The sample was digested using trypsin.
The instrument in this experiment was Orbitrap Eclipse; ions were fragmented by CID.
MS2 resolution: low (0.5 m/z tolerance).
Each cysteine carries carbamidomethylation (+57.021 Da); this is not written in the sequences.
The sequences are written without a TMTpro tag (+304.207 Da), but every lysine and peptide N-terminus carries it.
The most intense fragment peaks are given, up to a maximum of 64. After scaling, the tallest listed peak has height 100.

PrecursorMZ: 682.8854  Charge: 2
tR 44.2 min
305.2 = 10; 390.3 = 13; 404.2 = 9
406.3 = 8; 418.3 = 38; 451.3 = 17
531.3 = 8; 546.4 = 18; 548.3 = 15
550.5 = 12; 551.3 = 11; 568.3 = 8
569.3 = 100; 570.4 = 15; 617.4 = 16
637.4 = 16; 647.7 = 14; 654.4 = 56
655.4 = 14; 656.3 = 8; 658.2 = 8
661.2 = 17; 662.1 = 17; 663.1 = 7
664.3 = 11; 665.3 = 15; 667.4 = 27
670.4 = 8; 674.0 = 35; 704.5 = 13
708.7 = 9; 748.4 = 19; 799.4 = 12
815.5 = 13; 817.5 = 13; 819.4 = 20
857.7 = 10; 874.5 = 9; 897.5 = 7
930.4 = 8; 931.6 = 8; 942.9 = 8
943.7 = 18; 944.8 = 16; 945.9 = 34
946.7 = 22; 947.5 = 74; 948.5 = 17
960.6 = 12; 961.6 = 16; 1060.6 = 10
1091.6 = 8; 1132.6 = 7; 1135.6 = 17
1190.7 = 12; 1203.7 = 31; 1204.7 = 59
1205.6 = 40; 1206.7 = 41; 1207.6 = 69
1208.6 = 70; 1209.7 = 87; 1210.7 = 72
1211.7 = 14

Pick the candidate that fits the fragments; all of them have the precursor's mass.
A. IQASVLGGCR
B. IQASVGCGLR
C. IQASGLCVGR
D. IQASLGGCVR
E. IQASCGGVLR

IQASLGGCVR, choice D. Compare the matched b and y ions: 9 for A, 9 for B, 10 for C, 14 for D and 9 for E.

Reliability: 99%
Explained peaks: y9 (947.5) | b1 (418.3) | parent-H2O++ (674.0) | y8 (819.4) | y7 (748.4) | b2 (546.4) | y9 M+1 (948.5) | y6 (661.2) | b3 (617.4) | y5 (548.3) | a1 (390.3) | b4 (704.5) | b5 (817.5) | b9 (1190.7) | b6 (874.5) | b8 (1091.6) | b7 (931.6) | y9-NH3 (930.4) | y5-NH3 (531.3)